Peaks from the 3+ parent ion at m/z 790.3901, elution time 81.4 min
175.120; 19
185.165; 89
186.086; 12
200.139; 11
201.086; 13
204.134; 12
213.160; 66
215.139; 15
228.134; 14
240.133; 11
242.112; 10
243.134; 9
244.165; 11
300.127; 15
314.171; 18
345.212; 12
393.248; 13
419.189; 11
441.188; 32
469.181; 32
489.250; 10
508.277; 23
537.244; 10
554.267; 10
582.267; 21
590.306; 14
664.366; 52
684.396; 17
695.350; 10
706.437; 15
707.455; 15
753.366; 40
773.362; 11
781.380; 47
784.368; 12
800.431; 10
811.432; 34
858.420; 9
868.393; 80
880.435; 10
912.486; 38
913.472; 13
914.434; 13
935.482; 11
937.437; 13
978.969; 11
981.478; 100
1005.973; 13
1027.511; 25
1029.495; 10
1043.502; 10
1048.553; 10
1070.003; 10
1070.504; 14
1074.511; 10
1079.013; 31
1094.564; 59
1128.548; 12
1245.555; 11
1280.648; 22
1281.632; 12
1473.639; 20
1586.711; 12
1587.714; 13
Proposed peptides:
1. VLAELEKIDDDTDTFGVDFVK, probability 0.90
Explained intensity: 37%; Backbone bonds with an ion: 12 of 20; Species: Nasonia vitripennis; Order taken from the database: V1-L2, L5-K7, G16-V17, F19-K21
Assigned peaks: 185.165 a2, 213.160 b2, 314.171 int. LAE, 393.248 y3, 419.189 int. FGVD, 508.277 y4, 664.366 y6, 811.432 y7, 912.486 y8, 978.969 y17(2+), 1027.511 y9, 1043.502 y18(2+), 1070.003 y19-18(2+), 1070.504 y19-17(2+), 1079.013 y19(2+), 1128.548 y10, 1473.639 y13, 1586.711 y14, 1587.714 y14 isotope
Looks chimeric with: QGNWLIDYTWQR (2+, m/z 790.39): 175.120 y1, 186.086 b2, 590.306 y4, 753.366 y5, 868.393 y6, 981.478 y7, 1094.564 y8, 1280.648 y9

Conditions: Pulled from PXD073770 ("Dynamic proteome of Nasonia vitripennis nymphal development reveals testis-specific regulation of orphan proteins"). Source species: Nasonia vitripennis. The digesting enzyme was trypsin. The instrument used was Q Exactive HF.